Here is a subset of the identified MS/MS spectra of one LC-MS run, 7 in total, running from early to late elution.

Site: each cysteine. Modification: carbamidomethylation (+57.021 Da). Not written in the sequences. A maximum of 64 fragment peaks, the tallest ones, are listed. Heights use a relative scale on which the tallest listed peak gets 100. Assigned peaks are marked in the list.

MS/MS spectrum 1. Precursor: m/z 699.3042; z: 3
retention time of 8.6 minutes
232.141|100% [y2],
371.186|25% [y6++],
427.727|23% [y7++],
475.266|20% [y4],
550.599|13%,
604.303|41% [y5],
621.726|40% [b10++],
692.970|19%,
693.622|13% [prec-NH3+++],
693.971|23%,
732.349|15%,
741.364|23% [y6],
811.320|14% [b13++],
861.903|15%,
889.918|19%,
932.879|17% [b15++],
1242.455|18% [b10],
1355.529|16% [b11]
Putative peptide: SEDDDRHEEEIHEKDGR (prob. 90%)
Cleavages seen: 5 of 16; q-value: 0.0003; From protein: Glycylpeptide N-tetradecanoyltransferase (A0A7M7QFJ6); Position in protein: 19-35; Measured neutral mass: 2094.891 Da

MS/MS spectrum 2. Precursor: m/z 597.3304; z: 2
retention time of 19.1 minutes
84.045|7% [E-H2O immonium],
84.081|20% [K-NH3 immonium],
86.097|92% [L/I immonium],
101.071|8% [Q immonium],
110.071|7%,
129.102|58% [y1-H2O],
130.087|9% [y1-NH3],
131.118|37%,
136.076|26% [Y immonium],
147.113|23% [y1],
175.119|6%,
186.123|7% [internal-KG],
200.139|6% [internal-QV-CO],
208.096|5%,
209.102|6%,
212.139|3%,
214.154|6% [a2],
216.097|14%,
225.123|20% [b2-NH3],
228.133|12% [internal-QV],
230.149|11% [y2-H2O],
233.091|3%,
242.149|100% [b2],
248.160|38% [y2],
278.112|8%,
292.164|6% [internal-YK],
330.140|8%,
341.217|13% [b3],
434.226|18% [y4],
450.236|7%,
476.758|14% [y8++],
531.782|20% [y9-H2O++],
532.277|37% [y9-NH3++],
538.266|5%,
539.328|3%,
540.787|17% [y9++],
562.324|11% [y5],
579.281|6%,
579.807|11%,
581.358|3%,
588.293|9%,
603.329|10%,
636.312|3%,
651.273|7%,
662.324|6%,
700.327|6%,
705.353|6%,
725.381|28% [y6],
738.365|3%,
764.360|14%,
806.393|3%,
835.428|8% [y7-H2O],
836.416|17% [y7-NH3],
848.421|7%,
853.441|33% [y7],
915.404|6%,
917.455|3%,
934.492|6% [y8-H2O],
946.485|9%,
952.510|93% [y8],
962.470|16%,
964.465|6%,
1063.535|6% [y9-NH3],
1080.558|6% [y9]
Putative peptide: IQVQYKGETK (prob. 99%)
Cleavages seen: 8 of 9; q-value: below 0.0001; From protein: Heat shock 70 kDa protein cognate 4 (100114493, A0A7M6UWG2); Position in protein: 103-112; Measured neutral mass: 1192.646 Da

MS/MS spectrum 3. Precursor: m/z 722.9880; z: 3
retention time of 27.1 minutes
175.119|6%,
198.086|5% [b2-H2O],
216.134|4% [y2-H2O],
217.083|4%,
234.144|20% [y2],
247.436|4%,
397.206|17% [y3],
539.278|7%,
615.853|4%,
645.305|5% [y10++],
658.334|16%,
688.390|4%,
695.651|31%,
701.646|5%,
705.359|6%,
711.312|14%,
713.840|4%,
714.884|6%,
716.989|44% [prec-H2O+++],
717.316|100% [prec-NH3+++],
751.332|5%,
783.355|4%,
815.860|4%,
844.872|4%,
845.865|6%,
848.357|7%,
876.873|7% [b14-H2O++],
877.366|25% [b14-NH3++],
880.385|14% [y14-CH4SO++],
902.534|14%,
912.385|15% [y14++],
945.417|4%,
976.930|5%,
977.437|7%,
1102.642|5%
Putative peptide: QSKEEM[+15.9949]EYVERTEDYSK (prob. 90%)
Cleavages seen: 4 of 16; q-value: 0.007; Measured neutral mass: 2165.942 Da

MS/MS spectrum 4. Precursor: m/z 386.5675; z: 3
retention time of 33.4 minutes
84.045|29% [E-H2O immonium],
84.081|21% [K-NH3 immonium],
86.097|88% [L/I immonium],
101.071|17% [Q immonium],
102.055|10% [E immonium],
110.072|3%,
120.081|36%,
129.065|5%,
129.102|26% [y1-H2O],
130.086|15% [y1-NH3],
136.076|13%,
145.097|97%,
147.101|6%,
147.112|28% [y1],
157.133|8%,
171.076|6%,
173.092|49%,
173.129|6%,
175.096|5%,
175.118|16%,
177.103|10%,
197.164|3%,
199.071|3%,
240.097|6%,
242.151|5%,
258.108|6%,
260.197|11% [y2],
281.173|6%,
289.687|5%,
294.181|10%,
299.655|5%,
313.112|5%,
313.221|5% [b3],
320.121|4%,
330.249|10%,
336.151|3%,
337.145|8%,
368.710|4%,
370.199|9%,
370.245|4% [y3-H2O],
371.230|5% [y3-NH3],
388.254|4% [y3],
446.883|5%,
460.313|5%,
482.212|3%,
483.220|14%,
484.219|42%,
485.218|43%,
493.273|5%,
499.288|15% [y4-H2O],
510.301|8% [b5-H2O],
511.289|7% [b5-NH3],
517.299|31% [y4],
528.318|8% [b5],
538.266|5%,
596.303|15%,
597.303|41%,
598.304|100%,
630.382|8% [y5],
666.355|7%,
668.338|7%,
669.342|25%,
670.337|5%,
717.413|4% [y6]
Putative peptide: KALQSLEQLK (prob. 99%)
Cleavages seen: 7 of 9; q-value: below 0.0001; From protein: 40S ribosomal protein S19a (100113728, A0A7M7G3M2); Position in protein: 102-111; Measured neutral mass: 1156.681 Da

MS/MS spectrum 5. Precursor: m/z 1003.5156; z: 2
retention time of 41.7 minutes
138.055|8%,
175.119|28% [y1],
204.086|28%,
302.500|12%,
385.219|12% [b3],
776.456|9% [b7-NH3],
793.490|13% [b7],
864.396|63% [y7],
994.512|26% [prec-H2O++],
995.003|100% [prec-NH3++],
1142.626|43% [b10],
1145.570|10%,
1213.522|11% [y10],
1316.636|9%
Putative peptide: RVELPVVPHDSCQNSLR (prob. 90%)
Cleavages seen: 4 of 16; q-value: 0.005; From protein: Phenoloxidase-activating factor 2 (100114842, A0A7M6ULQ6); Position in protein: 321-337; Measured neutral mass: 2005.017 Da

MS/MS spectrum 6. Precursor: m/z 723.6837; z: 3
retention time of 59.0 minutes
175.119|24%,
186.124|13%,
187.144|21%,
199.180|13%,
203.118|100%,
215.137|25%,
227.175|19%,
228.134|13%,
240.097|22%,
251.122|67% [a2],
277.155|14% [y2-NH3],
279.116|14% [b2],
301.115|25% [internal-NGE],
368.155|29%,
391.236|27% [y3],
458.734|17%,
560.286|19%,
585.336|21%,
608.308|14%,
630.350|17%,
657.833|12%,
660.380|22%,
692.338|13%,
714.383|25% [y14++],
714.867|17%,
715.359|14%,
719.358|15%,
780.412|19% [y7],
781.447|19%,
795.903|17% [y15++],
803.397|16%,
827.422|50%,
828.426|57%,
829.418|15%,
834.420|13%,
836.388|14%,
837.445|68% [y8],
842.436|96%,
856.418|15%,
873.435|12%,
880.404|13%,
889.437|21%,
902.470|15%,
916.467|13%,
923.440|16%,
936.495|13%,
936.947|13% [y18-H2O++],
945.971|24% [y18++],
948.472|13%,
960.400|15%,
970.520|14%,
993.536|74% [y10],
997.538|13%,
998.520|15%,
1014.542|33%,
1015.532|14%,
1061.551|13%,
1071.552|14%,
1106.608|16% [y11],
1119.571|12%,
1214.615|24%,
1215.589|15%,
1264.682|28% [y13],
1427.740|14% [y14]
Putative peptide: FMNGEYYGTIGVGSSSKPFK (prob. 90%)
Cleavages seen: 9 of 19; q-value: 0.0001; From protein: Peptidase A1 domain-containing protein (100116333, A0A7M7G666); Position in protein: 60-79; Measured neutral mass: 2168.029 Da

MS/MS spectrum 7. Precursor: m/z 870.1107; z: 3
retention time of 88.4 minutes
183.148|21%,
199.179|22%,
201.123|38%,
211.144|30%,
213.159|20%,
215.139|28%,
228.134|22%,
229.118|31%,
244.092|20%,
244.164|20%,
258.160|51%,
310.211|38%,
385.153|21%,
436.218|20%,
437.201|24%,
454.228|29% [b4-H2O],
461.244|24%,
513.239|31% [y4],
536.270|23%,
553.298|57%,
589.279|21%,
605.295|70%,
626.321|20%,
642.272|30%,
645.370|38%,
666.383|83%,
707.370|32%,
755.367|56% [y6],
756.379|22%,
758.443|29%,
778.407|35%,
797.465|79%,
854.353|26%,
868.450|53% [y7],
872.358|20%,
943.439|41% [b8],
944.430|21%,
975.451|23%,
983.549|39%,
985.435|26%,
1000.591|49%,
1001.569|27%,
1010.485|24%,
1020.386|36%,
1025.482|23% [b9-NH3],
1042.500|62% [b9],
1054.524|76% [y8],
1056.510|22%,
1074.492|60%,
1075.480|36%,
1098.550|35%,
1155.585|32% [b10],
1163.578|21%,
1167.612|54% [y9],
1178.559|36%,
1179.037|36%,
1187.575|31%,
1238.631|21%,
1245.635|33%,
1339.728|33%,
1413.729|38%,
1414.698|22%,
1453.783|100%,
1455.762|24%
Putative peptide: KDEVEIDNVINTALWLLEHNDK (prob. 90%)
Cleavages seen: 8 of 21; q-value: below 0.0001; From protein: Acylamino-acid-releasing enzyme (100677815, A0A7M7GLZ3); Position in protein: 689-710; Measured neutral mass: 2607.310 Da

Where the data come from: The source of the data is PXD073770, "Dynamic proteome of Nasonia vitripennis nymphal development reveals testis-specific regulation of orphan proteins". Sample origin: Nasonia vitripennis. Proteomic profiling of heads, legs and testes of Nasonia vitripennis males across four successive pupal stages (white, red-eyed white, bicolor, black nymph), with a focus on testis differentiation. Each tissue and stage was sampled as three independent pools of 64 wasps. Peptides were produced with trypsin as the protease. Instrument of acquisition: Q Exactive HF.